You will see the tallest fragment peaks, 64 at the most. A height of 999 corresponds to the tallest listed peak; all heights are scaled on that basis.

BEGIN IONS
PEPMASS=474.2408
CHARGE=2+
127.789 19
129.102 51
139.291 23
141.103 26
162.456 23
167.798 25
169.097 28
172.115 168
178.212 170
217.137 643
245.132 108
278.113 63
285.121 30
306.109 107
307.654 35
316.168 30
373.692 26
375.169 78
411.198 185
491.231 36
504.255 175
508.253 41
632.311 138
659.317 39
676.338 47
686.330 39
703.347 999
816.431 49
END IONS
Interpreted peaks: y4 = 504.26, y5 +Q = 632.31, y6 +A = 703.35, y7 +I = 816.43, b2 +MI = 245.13, b3 +A = 316.17, b6 +QSQ = 659.32, y5-H2O 2+ = 307.65, a2 = 217.14
What it could be: {"MIAQSQNR": "99%"}
Mods: none
Precursor mass error: +1.7 ppm
Share of listed intensity explained: 65%
Cleavages seen: 5 of 7
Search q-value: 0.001
Residues the ladder does not order: S5-Q6, N7-R8

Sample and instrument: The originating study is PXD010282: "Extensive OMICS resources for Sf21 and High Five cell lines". Species in the dataset: Spodoptera frugiperda and Trichoplusia ni. Sample details: strain: High Five; material: cells; extract: tryptic peptides, high pH reversed-phase prefractionated; method: MaxQuant Andromeda peak list, HCD FTMS. Protein cleavage by trypsin. Peaks come from MaxQuant's processed lists, in which most multiply charged fragments are given as 1+.